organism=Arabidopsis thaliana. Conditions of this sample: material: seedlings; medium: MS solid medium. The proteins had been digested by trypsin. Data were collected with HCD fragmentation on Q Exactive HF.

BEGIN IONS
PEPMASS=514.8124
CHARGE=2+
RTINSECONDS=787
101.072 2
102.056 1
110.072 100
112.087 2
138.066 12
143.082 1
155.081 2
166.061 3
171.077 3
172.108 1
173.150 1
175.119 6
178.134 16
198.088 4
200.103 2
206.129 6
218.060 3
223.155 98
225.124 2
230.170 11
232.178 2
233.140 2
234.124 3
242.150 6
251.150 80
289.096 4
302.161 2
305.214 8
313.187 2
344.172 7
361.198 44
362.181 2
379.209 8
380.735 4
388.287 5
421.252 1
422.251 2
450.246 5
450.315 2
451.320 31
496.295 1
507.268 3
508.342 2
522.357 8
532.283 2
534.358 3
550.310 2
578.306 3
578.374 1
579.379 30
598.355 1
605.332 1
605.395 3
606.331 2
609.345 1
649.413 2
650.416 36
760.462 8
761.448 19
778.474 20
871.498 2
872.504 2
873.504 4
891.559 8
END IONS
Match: HLQAGAK(+304.21) 99%
Intensity explained: 79%
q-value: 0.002
Order taken from the database: none
Marked peaks:
m/z 101.072: imm(Q)
m/z 110.072: imm(H)
m/z 172.108: internal QA-CO
m/z 200.103: internal QA
m/z 223.155: a2
m/z 233.140: b2-H2O
m/z 242.150: internal LQ
m/z 251.150: b2
m/z 305.214: tag ion
m/z 313.187: internal LQA
m/z 361.198: b3-H2O
m/z 362.181: b3-NH3
m/z 379.209: b3
m/z 422.251: a4
m/z 450.246: b4
m/z 451.320: y1
m/z 507.268: b5
m/z 522.357: y2
m/z 550.310: a6
m/z 578.306: b6
m/z 579.379: y3
m/z 650.416: y4
m/z 761.448: y5-NH3
m/z 778.474: y5
m/z 891.559: y6